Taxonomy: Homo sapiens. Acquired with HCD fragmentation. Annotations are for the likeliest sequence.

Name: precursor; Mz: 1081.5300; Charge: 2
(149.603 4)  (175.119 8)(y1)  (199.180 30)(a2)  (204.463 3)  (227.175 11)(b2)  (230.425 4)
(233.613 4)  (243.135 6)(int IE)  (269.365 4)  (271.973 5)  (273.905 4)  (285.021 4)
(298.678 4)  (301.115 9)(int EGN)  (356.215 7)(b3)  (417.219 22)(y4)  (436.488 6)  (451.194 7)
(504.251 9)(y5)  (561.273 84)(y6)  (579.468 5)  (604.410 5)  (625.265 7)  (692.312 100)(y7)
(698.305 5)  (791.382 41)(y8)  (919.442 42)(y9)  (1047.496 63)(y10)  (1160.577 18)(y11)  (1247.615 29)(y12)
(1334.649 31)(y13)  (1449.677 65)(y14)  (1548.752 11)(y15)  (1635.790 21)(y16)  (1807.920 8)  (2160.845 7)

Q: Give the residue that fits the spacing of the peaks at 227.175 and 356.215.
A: The spacing of 129.040 matches glutamate (E), whose residue mass is 129.043.

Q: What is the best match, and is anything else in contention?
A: IIEGNSVDSSIQQVMGSGGQR
How sure: almost certain

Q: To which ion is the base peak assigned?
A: At m/z 692.312: y7, corresponding to the last 7 residues (MGSGGQR), charge 1+.

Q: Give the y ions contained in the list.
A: y1, y4, y5, y6, y7, y8, y9, y10, y11, y12, y13, y14, y15 and y16.

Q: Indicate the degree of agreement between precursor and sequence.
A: By calculation the m/z is 1081.5289, which means an error of +1.0 ppm.

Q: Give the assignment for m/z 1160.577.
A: The peak at m/z 1160.577 belongs to y11, i.e. the last 11 residues (IQQVMGSGGQR), charge 1+.